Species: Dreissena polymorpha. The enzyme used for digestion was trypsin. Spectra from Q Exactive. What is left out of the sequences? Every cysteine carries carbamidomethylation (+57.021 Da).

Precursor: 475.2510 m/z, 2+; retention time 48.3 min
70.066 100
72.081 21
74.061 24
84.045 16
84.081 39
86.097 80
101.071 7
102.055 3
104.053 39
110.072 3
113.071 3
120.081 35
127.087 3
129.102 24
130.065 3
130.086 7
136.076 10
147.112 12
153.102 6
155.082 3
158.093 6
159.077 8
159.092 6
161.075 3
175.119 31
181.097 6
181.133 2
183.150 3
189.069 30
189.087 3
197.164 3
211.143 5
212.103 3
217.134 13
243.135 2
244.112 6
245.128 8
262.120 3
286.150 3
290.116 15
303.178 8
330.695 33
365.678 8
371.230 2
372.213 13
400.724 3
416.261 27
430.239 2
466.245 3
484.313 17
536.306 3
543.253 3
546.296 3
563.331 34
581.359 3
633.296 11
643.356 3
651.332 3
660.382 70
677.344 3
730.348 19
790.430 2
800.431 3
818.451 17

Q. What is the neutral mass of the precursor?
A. 948.487 Da, i.e. (m/z − 1.00728) × 2.

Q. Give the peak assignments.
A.
- 70.07: Imm-P
- 86.10: Imm-L/I
- 660.38: y5+
- 104.05: Imm-M
- 120.08: Imm-F
- 563.33: y4+
- 330.70: y5++
- 175.12: y1+
- 189.07: b2+
- 416.26: y3+
- 74.06: Imm-T
- 818.45: y7+
- 84.05: Imm-Q-NH3
- 290.12: b3+
- 372.21: y6-H2O++
- 217.13: internal PF-CO
- 245.13: internal PF
- 159.08: internal GT
- 303.18: y2+
- 101.07: Imm-Q
- 158.09: y1-NH3+
- 643.36: y5-NH3+
- 161.08: a2+
- 466.25: precursor-H2O++
- 286.15: y2-NH3+
- 262.12: a3+
- 400.72: y7-H2O++

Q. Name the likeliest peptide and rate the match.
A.
* MGTPFLQR | 99%

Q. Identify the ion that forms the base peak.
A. m/z 70.066 = Imm-P; the immonium ion of proline.

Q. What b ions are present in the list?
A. b2 and b3.

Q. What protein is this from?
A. dynamin GTPase (DPMN_149681, A0A9D4J4X5), residues 218 to 225.